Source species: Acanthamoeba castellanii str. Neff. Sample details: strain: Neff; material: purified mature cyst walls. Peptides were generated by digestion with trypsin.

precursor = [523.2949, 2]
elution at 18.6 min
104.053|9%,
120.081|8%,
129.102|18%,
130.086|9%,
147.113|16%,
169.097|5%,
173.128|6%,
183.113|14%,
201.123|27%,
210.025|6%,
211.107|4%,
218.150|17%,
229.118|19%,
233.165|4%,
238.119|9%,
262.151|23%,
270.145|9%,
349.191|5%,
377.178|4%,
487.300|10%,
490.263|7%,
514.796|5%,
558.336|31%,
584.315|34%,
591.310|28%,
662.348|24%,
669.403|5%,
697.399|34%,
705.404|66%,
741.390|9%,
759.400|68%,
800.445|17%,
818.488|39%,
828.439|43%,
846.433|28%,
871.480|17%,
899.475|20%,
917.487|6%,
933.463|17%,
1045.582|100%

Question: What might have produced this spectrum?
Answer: RAINELMAK
Match confidence: secure

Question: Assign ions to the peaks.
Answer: 147.113: y1+, 218.150: y2+, 349.191: y3+, 584.315: b5+, 697.399: b6+, 828.439: b7+, 899.475: b8+, 129.102: y1-H2O+, 130.086: y1-NH3+, 201.123: y2-NH3+, 669.403: a6+, 800.445: a7+, 871.480: a8+, 1045.582: parent+, 104.053: M immonium

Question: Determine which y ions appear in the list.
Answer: y1, y2 and y3.

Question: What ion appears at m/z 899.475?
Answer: The m/z 899.475 peak is b8+, meaning the first 8 residues (RAINELMA), charge 1+.